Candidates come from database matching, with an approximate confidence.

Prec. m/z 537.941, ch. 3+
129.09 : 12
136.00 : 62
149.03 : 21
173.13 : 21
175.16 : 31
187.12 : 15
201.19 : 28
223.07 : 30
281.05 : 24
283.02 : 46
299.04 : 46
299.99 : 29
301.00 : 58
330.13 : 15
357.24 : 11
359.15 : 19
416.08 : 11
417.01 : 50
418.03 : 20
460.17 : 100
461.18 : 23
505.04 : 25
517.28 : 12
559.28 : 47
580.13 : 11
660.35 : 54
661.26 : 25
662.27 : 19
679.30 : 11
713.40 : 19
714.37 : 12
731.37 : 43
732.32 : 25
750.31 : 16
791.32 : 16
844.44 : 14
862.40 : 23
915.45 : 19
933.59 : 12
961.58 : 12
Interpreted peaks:
* 460.17 = y4
* 136.00 = imm(Y)
* 660.35 = y6
* 559.28 = y5
* 731.37 = y7
* 175.16 = y1
* 223.07 = a2
* 732.32 = y7 13C
* 862.40 = y8
* 461.18 = y4 13C
* 359.15 = y3
* 915.45 = y9-H2O
* 713.40 = y7-H2O
* 750.31 = b7
* 844.44 = y8-H2O
* 933.59 = y9
* 517.28 = y10++
* 357.24 = y7-H2O++
* 679.30 = b6
* 580.13 = b5
Matches:
* YSAEEVAMATVTALR: 0.99
Chemical formula: C69H114N18O24S; Calculated mass: 1610.7974 Da; Explained intensity: 54%; Bond coverage: 9 of 14; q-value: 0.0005; Observed mass: 1610.801 Da; Residues the ladder does not order: Y1-E5, A13-L14

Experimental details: The origin of the sample is Xenopus laevis. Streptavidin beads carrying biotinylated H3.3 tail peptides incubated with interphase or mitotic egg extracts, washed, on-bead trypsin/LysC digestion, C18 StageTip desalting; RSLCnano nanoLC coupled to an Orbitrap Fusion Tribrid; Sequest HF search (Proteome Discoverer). Experimental condition: material: egg extract; extract: biotinylated H3.3 N-terminal tail peptide pull-down, streptavidin beads. The proteins had been digested by trypsin. Fragmentation mode: HCD. Expect fragment mass errors of up to 0.5 m/z.